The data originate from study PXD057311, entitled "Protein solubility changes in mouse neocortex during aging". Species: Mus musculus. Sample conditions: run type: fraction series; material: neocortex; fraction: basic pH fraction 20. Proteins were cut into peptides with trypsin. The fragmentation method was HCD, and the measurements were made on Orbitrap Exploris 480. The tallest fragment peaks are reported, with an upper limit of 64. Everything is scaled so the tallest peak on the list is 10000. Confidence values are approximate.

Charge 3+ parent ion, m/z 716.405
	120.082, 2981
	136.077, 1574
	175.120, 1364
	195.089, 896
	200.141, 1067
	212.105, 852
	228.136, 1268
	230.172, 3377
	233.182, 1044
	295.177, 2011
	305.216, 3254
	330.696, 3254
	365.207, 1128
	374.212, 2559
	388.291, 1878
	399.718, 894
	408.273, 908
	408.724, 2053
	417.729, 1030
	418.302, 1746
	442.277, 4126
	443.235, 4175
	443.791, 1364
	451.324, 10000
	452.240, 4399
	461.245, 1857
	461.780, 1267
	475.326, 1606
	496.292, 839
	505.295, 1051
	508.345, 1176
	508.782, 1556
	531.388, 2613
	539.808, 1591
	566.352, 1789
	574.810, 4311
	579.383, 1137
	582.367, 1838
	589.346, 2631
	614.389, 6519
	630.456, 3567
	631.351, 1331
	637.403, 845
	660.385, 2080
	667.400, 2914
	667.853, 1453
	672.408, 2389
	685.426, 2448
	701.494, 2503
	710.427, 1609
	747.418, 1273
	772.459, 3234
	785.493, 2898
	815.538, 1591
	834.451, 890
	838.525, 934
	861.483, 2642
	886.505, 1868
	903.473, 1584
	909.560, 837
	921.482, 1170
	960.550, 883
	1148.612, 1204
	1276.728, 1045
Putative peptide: (tmtpro)-HFASSSLNLNSAYK(tmtpro), 0.99
Mods: a TMTpro tag on the N-terminus and a TMTpro tag on K14 | Formula: C84[13C]14H153N21[15N]4O28 | Calculated mass: 2146.1668 Da | Intensity explained: 56% | Cleavages seen: 12 of 13 | Species: Mus musculus | Residues whose order the peaks leave open: L7-N8
Labelled peaks:
120.082,imm(F)
136.077,imm(Y)
200.141,internal LN-CO
228.136,internal LN
295.177,b2²⁺
305.216,whole tag
330.696,b3²⁺
365.207,b4-H2O²⁺
374.212,b4²⁺
408.724,b5-H2O²⁺
417.729,b5²⁺
442.277,b1
451.324,y1
452.240,b6-H2O²⁺
461.245,b6²⁺
508.782,b7-H2O²⁺
574.810,b8²⁺
589.346,b2
614.389,y2
631.351,b9²⁺
660.385,b3
685.426,y3
747.418,b4
772.459,y4
834.451,b5
886.505,y5
903.473,b6-H2O
921.482,b6
1148.612,b8